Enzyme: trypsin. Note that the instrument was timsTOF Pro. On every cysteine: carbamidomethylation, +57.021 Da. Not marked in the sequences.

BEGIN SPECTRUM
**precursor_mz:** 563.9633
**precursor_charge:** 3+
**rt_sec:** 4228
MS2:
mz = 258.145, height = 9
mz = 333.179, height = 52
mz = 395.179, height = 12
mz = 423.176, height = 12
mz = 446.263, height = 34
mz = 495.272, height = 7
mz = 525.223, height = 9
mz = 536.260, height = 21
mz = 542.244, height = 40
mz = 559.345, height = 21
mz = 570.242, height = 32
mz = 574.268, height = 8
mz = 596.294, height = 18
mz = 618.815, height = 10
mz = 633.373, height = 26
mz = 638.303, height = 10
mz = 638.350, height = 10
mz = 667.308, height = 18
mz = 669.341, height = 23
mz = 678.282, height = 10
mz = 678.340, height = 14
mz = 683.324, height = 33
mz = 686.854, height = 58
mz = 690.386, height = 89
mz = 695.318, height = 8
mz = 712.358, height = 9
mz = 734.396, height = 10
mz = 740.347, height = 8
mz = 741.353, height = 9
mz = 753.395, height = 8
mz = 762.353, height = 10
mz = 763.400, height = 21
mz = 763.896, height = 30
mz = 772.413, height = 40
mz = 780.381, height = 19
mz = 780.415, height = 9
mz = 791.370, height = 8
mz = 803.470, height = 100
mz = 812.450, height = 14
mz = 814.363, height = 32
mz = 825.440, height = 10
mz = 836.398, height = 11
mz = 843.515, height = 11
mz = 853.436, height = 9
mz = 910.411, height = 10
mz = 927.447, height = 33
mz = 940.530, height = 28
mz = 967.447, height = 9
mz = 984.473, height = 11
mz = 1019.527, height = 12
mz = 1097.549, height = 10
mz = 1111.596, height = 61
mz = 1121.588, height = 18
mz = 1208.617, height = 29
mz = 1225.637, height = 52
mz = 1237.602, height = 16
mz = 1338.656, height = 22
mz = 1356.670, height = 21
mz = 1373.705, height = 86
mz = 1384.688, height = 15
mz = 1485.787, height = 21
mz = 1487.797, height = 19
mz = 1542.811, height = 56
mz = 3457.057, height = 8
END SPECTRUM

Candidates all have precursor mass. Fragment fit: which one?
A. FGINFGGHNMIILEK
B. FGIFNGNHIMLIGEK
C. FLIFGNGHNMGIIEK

B; FGIFNGNHIMLIGEK.

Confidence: confident
Ion assignments: 333.179 (y3); 446.263 (y4); 559.345 (y5); 690.386 (y6); 803.470 (y7); 940.530 (y8); 1111.596 (y10); 1225.637 (y11); 686.854 (y12²⁺); 1485.787 (y13); 1542.811 (y14); 258.145 (y2-H2O); 1208.617 (y11-NH3); 678.340 (y12-NH3²⁺); 734.396 (y13-H2O²⁺); 423.176 (internal-NGNH); 495.272 (internal-HIML)